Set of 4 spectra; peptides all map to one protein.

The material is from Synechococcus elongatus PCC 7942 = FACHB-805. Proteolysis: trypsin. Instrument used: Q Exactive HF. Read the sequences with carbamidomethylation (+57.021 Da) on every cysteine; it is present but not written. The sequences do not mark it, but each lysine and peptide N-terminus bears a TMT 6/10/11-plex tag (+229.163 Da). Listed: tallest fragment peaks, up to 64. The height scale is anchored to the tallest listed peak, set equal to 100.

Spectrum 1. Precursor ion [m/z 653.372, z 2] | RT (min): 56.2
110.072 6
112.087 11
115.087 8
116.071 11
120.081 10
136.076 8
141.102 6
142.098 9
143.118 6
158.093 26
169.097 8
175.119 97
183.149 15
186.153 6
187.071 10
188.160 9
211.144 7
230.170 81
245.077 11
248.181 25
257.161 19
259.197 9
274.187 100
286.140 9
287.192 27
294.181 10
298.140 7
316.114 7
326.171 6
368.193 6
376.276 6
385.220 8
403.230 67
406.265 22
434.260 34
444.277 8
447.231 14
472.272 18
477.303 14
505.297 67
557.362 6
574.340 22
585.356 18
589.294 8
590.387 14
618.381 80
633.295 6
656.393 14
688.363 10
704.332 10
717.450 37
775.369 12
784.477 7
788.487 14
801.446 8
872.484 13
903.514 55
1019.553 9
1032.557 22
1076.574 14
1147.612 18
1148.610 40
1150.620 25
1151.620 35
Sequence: GFAIVADEVR, 0.99
Ions assigned:
110.072 6 none
112.087 11 immonium R-NH3
115.087 8 none
116.071 11 none
120.081 10 immonium F
136.076 8 none
141.102 6 none
142.098 9 none
143.118 6 none
158.093 26 y1-NH3
169.097 8 none
175.119 97 y1
183.149 15 none
186.153 6 none
187.071 10 int AD
188.160 9 none
211.144 7 none
230.170 81 tag ion
245.077 11 int DE
248.181 25 none
257.161 19 y2-NH3
259.197 9 a1
274.187 100 y2
286.140 9 int VAD
287.192 27 b1
294.181 10 none
298.140 7 none
316.114 7 int ADE
326.171 6 none
368.193 6 none
376.276 6 none
385.220 8 y3-H2O
403.230 67 y3
406.265 22 a2
434.260 34 b2
444.277 8 none
447.231 14 none
472.272 18 none
477.303 14 a3
505.297 67 b3
557.362 6 none
574.340 22 none
585.356 18 none
589.294 8 y5
590.387 14 a4
618.381 80 b4
633.295 6 none
656.393 14 none
688.363 10 y6
704.332 10 none
717.450 37 b5
775.369 12 none
784.477 7 none
788.487 14 b6
801.446 8 y7
872.484 13 y8
903.514 55 b7
1019.553 9 y9
1032.557 22 b8
1076.574 14 none
1147.612 18 none
1148.610 40 none
1150.620 25 none
1151.620 35 none

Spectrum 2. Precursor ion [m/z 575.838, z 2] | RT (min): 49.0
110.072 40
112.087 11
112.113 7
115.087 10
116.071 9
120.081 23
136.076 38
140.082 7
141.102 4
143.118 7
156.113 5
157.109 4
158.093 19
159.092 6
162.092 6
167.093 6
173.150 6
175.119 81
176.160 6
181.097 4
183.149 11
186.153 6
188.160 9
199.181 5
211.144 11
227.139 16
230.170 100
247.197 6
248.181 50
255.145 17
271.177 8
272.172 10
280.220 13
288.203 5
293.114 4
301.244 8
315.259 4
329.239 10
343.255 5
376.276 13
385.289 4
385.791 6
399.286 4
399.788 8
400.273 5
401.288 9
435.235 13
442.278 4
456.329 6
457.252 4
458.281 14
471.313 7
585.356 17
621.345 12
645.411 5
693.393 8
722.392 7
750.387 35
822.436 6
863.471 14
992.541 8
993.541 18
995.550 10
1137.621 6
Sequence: VEYELIR, 0.99
Ions assigned:
110.072 40 none
112.087 11 immonium R-NH3
112.113 7 none
115.087 10 none
116.071 9 none
120.081 23 none
136.076 38 immonium Y
140.082 7 none
141.102 4 none
143.118 7 none
156.113 5 none
157.109 4 y1-H2O
158.093 19 y1-NH3
159.092 6 none
162.092 6 none
167.093 6 none
173.150 6 none
175.119 81 y1
176.160 6 none
181.097 4 none
183.149 11 none
186.153 6 none
188.160 9 none
199.181 5 none
211.144 11 none
227.139 16 none
230.170 100 tag ion
247.197 6 none
248.181 50 none
255.145 17 none
271.177 8 y2-NH3
272.172 10 none
280.220 13 none
288.203 5 y2
293.114 4 none
301.244 8 a1
315.259 4 none
329.239 10 b1
343.255 5 none
376.276 13 none
385.289 4 none
385.791 6 none
399.286 4 none
399.788 8 none
400.273 5 none
401.288 9 y3
435.235 13 none
442.278 4 none
456.329 6 none
457.252 4 none
458.281 14 b2
471.313 7 none
585.356 17 none
621.345 12 b3
645.411 5 none
693.393 8 y5
722.392 7 a4
750.387 35 b4
822.436 6 y6
863.471 14 b5
992.541 8 none
993.541 18 none
995.550 10 none
1137.621 6 none

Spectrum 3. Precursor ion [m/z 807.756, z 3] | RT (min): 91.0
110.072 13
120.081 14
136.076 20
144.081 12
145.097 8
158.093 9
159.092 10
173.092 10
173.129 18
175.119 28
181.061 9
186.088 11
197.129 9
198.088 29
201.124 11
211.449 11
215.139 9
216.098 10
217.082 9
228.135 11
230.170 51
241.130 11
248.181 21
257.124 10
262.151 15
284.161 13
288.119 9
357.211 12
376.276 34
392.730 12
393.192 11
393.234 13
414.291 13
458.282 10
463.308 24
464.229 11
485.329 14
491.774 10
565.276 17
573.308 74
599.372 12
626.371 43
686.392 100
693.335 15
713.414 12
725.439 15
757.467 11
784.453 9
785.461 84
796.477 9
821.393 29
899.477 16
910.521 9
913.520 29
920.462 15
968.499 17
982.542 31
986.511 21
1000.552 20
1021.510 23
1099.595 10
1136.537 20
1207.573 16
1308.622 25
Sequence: IDDLVQSITADTVQQTAMSR, 0.99
Ions assigned:
110.072 13 none
120.081 14 none
136.076 20 none
144.081 12 none
145.097 8 int TA-CO
158.093 9 y1-NH3
159.092 10 none
173.092 10 int TA
173.129 18 int SI-CO
175.119 28 y1
181.061 9 none
186.088 11 none
197.129 9 int IT-H2O
198.088 29 int QS-H2O
201.124 11 int SI
211.449 11 none
215.139 9 int IT
216.098 10 int QS
217.082 9 int DT
228.135 11 int VQ
230.170 51 tag ion
241.130 11 none
248.181 21 none
257.124 10 int QQ
262.151 15 y2
284.161 13 none
288.119 9 int TAD
357.211 12 none
376.276 34 none
392.730 12 none
393.192 11 y3
393.234 13 none
414.291 13 none
458.282 10 b2
463.308 24 none
464.229 11 y4
485.329 14 none
491.774 10 none
565.276 17 y5
573.308 74 b3
599.372 12 none
626.371 43 none
686.392 100 b4
693.335 15 y6
713.414 12 none
725.439 15 none
757.467 11 a5
784.453 9 none
785.461 84 b5
796.477 9 none
821.393 29 y7
899.477 16 none
910.521 9 none
913.520 29 b6
920.462 15 y8
968.499 17 none
982.542 31 b7-H2O
986.511 21 none
1000.552 20 b7
1021.510 23 y9
1099.595 10 none
1136.537 20 y10
1207.573 16 y11
1308.622 25 y12

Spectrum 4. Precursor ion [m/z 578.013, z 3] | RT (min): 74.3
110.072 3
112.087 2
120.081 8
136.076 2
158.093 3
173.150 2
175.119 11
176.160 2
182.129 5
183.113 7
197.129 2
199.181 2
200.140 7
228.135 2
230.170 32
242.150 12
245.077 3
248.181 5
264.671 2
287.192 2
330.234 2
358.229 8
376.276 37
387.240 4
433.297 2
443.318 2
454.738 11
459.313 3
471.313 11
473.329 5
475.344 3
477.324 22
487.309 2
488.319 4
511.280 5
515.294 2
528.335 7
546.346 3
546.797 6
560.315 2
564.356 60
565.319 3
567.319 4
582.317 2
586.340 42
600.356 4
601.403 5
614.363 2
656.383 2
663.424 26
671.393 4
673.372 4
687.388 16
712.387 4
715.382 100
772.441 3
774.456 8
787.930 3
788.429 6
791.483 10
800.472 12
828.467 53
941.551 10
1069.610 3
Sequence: GALDEIIQVSTK, 0.99
Ions assigned:
110.072 3 none
112.087 2 none
120.081 8 none
136.076 2 none
158.093 3 none
173.150 2 none
175.119 11 none
176.160 2 none
182.129 5 none
183.113 7 none
197.129 2 none
199.181 2 none
200.140 7 int QV-CO
228.135 2 int QV
230.170 32 tag ion
242.150 12 int IQ
245.077 3 int DE
248.181 5 none
264.671 2 none
287.192 2 b1
330.234 2 a2
358.229 8 b2
376.276 37 y1
387.240 4 y5-H2O++
433.297 2 none
443.318 2 a3
454.738 11 none
459.313 3 y2-H2O
471.313 11 b3
473.329 5 none
475.344 3 none
477.324 22 y2
487.309 2 none
488.319 4 none
511.280 5 none
515.294 2 none
528.335 7 none
546.346 3 y3-H2O
546.797 6 none
560.315 2 none
564.356 60 y3
565.319 3 none
567.319 4 none
582.317 2 none
586.340 42 b4
600.356 4 none
601.403 5 none
614.363 2 none
656.383 2 none
663.424 26 y4
671.393 4 none
673.372 4 none
687.388 16 a5
712.387 4 none
715.382 100 b5
772.441 3 none
774.456 8 y5-NH3
787.930 3 none
788.429 6 none
791.483 10 y5
800.472 12 a6
828.467 53 b6
941.551 10 b7
1069.610 3 b8

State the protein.
Methyl-accepting chemotaxis sensory transducer (Synpcc7942_1015, Q31PH4).

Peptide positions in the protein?
VEYELIR (64-70), GFAIVADEVR (695-704), GALDEIIQVSTK (754-765), IDDLVQSITADTVQQTAMSR (766-785).

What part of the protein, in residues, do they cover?
Of 839 residues, they cover 49 (6%).